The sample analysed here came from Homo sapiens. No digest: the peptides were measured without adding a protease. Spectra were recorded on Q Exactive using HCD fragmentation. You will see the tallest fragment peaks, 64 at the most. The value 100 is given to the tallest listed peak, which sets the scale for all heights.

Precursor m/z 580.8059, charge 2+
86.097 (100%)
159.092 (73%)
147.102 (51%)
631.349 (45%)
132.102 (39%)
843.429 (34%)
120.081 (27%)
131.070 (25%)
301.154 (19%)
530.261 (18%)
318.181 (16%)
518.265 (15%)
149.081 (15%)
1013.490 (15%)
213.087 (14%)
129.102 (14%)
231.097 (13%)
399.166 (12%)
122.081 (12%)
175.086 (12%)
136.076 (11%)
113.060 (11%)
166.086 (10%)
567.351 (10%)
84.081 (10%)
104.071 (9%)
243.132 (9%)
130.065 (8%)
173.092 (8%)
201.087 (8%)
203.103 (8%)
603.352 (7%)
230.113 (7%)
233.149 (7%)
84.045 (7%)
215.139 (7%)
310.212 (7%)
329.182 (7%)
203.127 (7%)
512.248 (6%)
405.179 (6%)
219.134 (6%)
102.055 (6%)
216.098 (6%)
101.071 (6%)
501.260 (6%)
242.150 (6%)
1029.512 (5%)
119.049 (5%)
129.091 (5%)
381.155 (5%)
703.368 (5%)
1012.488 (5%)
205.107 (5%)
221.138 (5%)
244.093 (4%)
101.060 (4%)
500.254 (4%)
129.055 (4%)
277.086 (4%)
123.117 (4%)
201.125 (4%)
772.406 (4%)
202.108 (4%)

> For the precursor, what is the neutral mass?
A neutral mass of 1159.597 Da follows from (m/z − 1.00728) × 2.

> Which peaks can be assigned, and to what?
y1 +L 132.102 | y2 +W 318.181 | y4 +PD 530.261 | b2 +M(+15.99)E 277.086 | b3 +K 405.179 | b4 +L 518.265 | b5 +I 631.349 | b7 +PD 843.429 | b8 +W 1029.512 | y4-H2O 512.248 | b2-CH4SO 213.087 | b4-H2O 500.254 | b5-CH4SO 567.351 | b8-NH3 1012.488 | a5 603.352 | internal PDW 399.166 | imm(E-H2O) 84.045 | imm(K-NH3) 84.081 | imm(L/I) 86.097 | imm(E) 102.055 | imm(W) 159.092

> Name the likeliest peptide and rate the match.
M(+15.99)EKLIPDWL
Conf.: 99%

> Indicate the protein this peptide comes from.
Cyclin-I (CCNI, Q14094), residues 211 to 219.